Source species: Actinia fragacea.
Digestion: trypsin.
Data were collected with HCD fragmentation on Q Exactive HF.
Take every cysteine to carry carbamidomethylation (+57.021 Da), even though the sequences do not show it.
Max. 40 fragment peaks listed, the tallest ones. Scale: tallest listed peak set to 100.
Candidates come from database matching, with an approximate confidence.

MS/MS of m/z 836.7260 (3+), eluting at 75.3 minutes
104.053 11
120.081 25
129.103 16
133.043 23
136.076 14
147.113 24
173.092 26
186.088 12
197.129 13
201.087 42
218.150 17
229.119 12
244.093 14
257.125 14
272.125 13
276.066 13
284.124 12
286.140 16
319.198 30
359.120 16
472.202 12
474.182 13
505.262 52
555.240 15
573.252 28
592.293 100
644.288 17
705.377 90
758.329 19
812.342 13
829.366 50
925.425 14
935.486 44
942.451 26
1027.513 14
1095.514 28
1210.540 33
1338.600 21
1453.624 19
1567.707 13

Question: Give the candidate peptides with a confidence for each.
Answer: AEASDVANAILDGADCVMLSGETAK
Assignment confidence: almost certain

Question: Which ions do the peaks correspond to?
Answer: 104.05 [Imm-M], 129.10 [y_1-H2O], 133.04 [Imm-C(cam)], 147.11 [y_1], 173.09 [a_2], 186.09 [int AN], 201.09 [b_2], 218.15 [y_2], 229.12 [int LD], 244.09 [int DGA], 257.13 [int ANA], 272.13 [b_3], 276.07 [int DC], 286.14 [int DVA], 319.20 [y_3], 359.12 [int DGAD], 474.18 [b_5], 505.26 [y_5], 555.24 [b_6-H2O], 573.25 [b_6], 592.29 [y_6], 644.29 [b_7], 705.38 [y_7], 758.33 [b_8], 812.34 [b_9-NH3], 829.37 [b_9], 925.43 [b_10-NH3], 935.49 [y_9], 942.45 [b_10], 1095.51 [y_10], 1210.54 [y_11], 1338.60 [y_13], 1453.62 [y_14]

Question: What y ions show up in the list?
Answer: y1, y2, y3, y5, y6, y7, y9, y10, y11, y13 and y14.